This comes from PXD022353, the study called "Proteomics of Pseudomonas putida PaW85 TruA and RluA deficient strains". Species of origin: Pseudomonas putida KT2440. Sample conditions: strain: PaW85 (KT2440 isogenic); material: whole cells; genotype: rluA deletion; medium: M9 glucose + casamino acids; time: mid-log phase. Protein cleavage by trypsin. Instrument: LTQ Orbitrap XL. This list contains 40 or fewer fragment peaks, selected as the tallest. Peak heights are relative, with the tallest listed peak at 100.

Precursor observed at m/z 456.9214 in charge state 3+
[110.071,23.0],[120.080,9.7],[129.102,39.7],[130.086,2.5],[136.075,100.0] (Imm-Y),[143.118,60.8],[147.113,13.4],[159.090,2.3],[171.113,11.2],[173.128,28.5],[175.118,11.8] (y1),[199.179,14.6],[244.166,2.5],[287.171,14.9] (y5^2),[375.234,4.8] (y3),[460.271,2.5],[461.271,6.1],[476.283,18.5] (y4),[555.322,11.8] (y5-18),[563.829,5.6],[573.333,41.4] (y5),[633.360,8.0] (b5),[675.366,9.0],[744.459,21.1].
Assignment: DKLIYYPTVTR
How sure: almost certain
Modifications: none
Formula: C64H101N15O18
Calculated mass: 1367.7449 Da
Mass error: -1.8 ppm
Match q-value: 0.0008
Organism: Pseudomonas putida
Precursor neutral mass: 1367.742 Da
Stretches of unproven order: D1-Y5, V9-T10